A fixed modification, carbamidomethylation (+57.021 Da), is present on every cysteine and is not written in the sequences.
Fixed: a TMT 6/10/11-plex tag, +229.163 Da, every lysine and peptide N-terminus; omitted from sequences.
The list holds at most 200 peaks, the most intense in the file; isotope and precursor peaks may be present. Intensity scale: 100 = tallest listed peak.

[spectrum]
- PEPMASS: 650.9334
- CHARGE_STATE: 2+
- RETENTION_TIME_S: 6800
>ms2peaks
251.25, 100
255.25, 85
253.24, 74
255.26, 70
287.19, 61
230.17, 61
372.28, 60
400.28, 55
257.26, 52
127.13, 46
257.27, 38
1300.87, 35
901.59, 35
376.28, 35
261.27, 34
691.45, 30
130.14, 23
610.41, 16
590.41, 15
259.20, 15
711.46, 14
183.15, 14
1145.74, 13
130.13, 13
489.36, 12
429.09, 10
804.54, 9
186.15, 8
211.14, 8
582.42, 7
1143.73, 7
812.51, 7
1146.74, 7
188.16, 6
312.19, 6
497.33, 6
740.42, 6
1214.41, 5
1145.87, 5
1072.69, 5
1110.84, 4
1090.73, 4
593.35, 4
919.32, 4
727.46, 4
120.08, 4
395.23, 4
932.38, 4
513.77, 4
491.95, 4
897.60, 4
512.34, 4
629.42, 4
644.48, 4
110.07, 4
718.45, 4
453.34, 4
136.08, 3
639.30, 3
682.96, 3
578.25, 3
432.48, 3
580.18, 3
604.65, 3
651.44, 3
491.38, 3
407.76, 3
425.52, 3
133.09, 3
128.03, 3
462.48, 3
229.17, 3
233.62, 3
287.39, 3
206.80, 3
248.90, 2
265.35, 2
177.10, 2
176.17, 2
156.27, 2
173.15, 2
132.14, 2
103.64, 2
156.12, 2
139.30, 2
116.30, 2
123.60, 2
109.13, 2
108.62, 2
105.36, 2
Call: GLPITTIK, 0.99
Modified residues: only the fixed ones
Chemical formula: C55[13C]8H111N11[15N]2O15
Bonds covered: 7 of 7
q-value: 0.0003
Protein match: Scinderin like b (A0A3Q2DR80)
Location: 631-638
Species: Cyprinodon variegatus
Fragment assignments:
127.13 → reporter
130.13 → reporter
130.14 → reporter
230.17 → cleaved tag
259.20 → a1
287.19 → b1
312.19 → internal PIT
372.28 → a2
376.28 → y1
400.28 → b2
489.36 → y2
497.33 → b3
582.42 → a4
590.41 → y3
610.41 → b4
691.45 → y4
711.46 → b5
804.54 → y5
812.51 → b6
901.59 → y6
1300.87 → p

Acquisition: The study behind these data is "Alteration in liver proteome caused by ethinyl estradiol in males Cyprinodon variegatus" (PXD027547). The sample was taken from Cyprinodon variegatus. Conditions of this sample: run type: fraction series; material: liver; sex: male; TMT mix: 5 ethinyl estradiol 100 ng/L pools and 5 solvent control (DMSO) pools; time: 7 days exposure. The proteins had been digested by trypsin. Mass spectrometer: LTQ Orbitrap Elite.